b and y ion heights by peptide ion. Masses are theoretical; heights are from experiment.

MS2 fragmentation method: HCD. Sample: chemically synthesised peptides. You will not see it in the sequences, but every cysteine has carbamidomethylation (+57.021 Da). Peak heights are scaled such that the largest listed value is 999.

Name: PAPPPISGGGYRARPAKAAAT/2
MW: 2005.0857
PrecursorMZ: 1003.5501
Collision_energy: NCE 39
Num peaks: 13
169.097 603 b(2)
266.150 127 b(3)
363.203 93 b(4)
629.362 37 y(7)
717.384 39 y(15)(2+)
717.393 39 b(8)
822.452 154 y(17)(2+)
856.500 38 y(9)
870.979 502 y(18)(2+)
919.505 999 y(19)(2+)
955.024 138 y(20)(2+)
1643.898 91 y(17)
1740.950 83 y(18)

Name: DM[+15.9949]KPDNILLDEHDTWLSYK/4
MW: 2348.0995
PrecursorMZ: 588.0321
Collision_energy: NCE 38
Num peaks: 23
147.113 934 y(1)
263.070 419 b(2)
302.126 32 b(5)(2+)
310.176 708 y(2)
359.147 60 b(6)(2+)
391.165 112 b(3)
397.208 999 y(3)
415.689 71 b(7)(2+)
510.292 354 y(4)
525.256 617 y(8)(2+)
589.777 219 y(9)(2+)
603.244 194 b(5)
647.291 514 y(10)(2+)
696.372 224 y(5)
703.833 639 y(11)(2+)
717.287 816 b(6)
760.375 401 y(12)(2+)
797.419 341 y(6)
830.371 282 b(7)
912.446 560 y(7)
1049.505 226 y(8)
1178.548 62 y(9)
1293.575 159 y(10)

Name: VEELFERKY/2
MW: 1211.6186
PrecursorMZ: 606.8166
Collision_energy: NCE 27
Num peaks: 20
182.081 39 y(1)
229.118 786 b(2)
310.176 56 y(2)
358.161 518 b(3)
371.698 15 y(5)(2+)
428.240 81 y(6)(2+)
466.277 219 y(3)
471.245 102 b(4)
492.761 489 y(7)(2+)
516.280 63 b(8)(2+)
557.282 578 y(8)(2+)
595.320 300 y(4)
618.313 27 b(5)
742.388 824 y(5)
747.356 23 b(6)
855.472 566 y(6)
903.457 72 b(7)
984.515 999 y(7)
1031.552 42 b(8)
1113.557 242 y(8)